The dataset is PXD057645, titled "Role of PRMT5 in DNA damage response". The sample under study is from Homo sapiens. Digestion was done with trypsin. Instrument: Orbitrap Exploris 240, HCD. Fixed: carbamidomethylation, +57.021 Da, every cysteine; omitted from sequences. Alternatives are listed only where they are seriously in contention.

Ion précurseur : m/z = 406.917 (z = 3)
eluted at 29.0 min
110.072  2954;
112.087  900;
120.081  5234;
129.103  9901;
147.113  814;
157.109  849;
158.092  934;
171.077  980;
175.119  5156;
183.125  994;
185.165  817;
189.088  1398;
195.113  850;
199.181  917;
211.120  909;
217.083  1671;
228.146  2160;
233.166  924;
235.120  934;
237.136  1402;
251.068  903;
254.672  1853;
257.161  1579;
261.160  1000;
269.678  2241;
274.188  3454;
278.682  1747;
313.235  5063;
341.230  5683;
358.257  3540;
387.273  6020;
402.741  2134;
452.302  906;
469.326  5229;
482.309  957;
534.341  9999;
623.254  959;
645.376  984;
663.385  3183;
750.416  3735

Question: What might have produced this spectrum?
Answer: {"RALKSEFLVR": "99%"}

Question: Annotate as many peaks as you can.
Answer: 112.087 is R-NH3 immonium; 120.081 is F immonium; 157.109 is y1-H2O; 158.092 is y1-NH3; 175.119 is y1; 189.088 is SE-CO internal; 211.120 is b2-NH3; 217.083 is SE internal; 228.146 is b2; 233.166 is FL-CO internal; 257.161 is y2-NH3; 261.160 is FL internal; 269.678 is b5-H2O²⁺; 274.188 is y2; 278.682 is b5²⁺; 313.235 is a3; 341.230 is b3; 387.273 is y3; 452.302 is b4-NH3; 469.326 is b4; 534.341 is y4; 645.376 is y5-H2O; 663.385 is y5; 750.416 is y6

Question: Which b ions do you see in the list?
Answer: b2, b3, b4 and b5.